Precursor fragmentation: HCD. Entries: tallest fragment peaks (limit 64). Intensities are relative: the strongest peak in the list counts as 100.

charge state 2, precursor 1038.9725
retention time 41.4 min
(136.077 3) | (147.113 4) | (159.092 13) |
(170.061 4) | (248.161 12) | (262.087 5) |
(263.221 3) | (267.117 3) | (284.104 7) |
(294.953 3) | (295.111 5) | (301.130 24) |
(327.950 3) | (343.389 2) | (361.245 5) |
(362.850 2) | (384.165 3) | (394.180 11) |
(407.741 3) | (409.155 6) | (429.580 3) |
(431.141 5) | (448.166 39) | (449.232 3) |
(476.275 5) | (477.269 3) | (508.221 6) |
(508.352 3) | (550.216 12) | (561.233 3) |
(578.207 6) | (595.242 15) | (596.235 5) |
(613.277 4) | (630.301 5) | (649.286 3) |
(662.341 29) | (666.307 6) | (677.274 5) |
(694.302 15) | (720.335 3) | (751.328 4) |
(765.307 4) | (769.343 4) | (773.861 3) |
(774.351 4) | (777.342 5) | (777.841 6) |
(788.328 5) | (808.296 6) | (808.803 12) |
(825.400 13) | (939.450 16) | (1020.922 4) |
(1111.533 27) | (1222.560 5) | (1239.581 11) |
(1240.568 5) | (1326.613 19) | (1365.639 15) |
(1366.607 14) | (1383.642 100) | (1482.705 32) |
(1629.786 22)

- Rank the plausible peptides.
  WNM(+15.99)FVGSQATNYGEDLTK, very high

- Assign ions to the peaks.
  y13 (1383.642), b3 (448.166), y14 (1482.705), y6 (662.341), y10 (1111.533), b2 (301.130), y15 (1629.786), y12 (1326.613), y8 (939.450), b5 (694.302), b4 (595.242), y13-H2O (1365.639), y13-NH3 (1366.607), Imm-W (159.092), y7 (825.400), y2 (248.161), int(M(+15.99)FV) (394.180), y11 (1239.581), b2-NH3 (284.104), a5 (666.307), int(NM(+15.99)FV) (508.221), b4-NH3 (578.207), int(NM(+15.99)F) (409.155), y3 (361.245), b3-NH3 (431.141), b5-NH3 (677.274), b5-CH4SO (630.301), y11-NH3 (1222.560), y4 (476.275), int(NM(+15.99)) (262.087), int(M(+15.99)F) (295.111), b6 (751.328), y1 (147.113), b3-CH4SO (384.165), int(M(+15.99)F-CO) (267.117), Imm-Y (136.077)

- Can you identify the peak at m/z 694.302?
  What appears at m/z 694.302 is b5, namely the first 5 residues (WNMFV), charge 1+.

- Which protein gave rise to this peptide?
  Reticulocalbin-1 (RCN1, Q15293), residues 309 to 326.